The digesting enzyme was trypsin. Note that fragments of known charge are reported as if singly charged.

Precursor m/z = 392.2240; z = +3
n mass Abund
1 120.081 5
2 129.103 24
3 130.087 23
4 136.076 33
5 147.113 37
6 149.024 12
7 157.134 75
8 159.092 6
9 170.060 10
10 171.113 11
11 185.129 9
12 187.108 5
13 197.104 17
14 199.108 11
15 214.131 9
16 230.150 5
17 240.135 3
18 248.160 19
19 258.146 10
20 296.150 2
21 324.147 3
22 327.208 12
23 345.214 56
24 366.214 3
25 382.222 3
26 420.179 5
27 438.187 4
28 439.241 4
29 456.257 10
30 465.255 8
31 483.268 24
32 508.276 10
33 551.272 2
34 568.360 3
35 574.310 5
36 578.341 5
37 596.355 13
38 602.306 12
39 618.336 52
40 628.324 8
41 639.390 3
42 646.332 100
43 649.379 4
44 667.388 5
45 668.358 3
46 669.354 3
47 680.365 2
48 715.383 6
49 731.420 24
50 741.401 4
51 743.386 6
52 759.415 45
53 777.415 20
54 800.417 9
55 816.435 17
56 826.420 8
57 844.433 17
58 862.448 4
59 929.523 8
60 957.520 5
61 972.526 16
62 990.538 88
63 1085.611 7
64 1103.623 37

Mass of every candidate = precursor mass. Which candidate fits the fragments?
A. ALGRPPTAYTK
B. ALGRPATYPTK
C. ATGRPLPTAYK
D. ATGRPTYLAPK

ALGRPATYPTK, choice B. The matched b and y ions number 7 for A, 10 for B, 4 for C and 3 for D.

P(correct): 0.95
Interpreted peaks: {"147.113": "y(1)", "248.160": "y(2)", "345.214": "y(3)", "508.276": "y(4)", "680.365": "y(6)", "777.415": "y(7)", "990.538": "y(9)", "1103.623": "y(10)", "185.129": "b(2)", "667.388": "b(7)", "129.103": "y(1)-H2O", "130.087": "y(1)-NH3", "230.150": "y(2)-H2O", "972.526": "y(9)-H2O", "1085.611": "y(10)-H2O", "649.379": "b(7)-H2O", "157.134": "a(2)", "639.390": "a(7)", "171.113": "int(LG)", "199.108": "int(PT)", "214.131": "int(GR)", "382.222": "int(GRPA)", "136.076": "imm(Y)"}